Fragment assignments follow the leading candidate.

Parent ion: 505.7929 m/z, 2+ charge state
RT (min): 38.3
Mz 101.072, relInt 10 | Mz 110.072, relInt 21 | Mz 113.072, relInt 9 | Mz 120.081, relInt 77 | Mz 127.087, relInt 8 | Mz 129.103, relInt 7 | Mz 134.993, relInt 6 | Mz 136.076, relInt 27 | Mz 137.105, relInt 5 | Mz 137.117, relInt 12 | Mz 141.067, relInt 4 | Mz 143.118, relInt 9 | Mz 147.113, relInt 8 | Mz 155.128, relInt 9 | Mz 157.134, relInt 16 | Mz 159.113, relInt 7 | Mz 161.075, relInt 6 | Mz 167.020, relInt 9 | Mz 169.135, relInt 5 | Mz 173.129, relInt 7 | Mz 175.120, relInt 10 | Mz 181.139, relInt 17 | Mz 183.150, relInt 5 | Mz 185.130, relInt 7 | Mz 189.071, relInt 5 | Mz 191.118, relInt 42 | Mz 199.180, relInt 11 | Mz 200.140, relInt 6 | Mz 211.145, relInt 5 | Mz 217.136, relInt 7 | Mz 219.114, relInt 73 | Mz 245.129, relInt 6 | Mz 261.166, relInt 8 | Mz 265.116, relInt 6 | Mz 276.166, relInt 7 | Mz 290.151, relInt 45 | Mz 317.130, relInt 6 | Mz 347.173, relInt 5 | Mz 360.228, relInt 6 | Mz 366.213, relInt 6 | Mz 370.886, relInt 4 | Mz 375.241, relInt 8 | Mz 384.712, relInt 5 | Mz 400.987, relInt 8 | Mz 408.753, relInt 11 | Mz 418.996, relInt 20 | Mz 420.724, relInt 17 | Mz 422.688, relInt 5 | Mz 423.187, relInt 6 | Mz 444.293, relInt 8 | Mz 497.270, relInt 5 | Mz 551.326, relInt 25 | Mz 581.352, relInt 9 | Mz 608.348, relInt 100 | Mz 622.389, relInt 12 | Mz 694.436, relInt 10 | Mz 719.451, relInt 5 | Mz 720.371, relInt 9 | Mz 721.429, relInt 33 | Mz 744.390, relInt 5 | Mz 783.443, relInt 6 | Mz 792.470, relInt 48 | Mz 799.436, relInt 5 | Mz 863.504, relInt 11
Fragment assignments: 120.081 = imm. F | 157.134 = int AI-CO | 181.139 = y1 | 185.130 = int AI | 191.118 = a2 | 219.114 = b2 | 276.166 = y5++ | 290.151 = b3 | 551.326 = y5 | 608.348 = y6 | 721.429 = y7 | 792.470 = y8 | 863.504 = y9
Match: FAAIGPTTAR(+6.02) (0.99)
Chemical formula: C39[13C]6H73N13O13
Calculated mass: 1009.5652 Da
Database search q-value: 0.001
From protein: Uroporphyrinogen-III synthase (Mgu, P10746)
Location: 221-230
Species: Homo sapiens

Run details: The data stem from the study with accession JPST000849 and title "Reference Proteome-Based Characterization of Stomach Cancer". This sample is of Homo sapiens origin. Conditions of this sample: strain: SNU-16; material: cells; health: stomach cancer; fraction: fraction 6. Proteolysis was carried out with trypsin. Instrument and fragmentation method: Q Exactive, HCD.